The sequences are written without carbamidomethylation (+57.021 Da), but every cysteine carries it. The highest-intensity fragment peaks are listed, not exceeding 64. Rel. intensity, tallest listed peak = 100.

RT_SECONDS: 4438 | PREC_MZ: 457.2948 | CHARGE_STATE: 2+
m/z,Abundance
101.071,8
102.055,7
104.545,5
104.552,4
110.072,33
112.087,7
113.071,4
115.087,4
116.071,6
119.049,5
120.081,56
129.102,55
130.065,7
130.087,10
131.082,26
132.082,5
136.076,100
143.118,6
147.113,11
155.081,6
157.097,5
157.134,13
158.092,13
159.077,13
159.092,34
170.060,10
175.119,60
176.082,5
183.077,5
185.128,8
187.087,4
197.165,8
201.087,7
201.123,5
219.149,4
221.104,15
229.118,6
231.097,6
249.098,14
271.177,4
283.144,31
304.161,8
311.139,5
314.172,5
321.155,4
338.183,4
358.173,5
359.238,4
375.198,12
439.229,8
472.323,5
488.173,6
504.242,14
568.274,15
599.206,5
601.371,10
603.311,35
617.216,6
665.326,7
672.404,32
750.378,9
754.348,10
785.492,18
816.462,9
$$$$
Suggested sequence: KLAELAIR
How sure: very strong, 99%
Mods: none
Chemical formula: C41H76N12O11
Theoretical neutral mass: 912.5757 Da
Mass error: -0.7 ppm
Matched intensity: 18%
Bonds covered: 6 of 7
Protein match: DNA topoisomerase 4 subunit B (parE, A0ABR4RBA3)
Location: 404-411
Protein's organism: Bordetella bronchiseptica
Residues the ladder does not order: A6-I7
Assigned peaks: immonium E = 102.055, immonium R-NH3 = 112.087, y1-NH3 = 158.092, y1 = 175.119, y2-NH3 = 271.177, y3 = 359.238, y4 = 472.323, y5 = 601.371, y6 = 672.404, y7 = 785.492
Looks chimeric with: YFVEAER, 2+, precursor 457.23. Ions: y2 = 304.161, b2 = 311.139, y3 = 375.198, y4 = 504.242, y5 = 603.311, y6 = 750.378

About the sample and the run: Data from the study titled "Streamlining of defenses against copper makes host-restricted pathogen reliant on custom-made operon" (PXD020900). The sample was prepared from Bordetella bronchiseptica. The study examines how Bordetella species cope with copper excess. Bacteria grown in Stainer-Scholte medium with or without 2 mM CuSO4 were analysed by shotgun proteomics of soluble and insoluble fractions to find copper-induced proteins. Experimental condition: material: cells; medium: Stainer-Scholte medium. Cleaved with trypsin. Acquisition instrument: Q Exactive.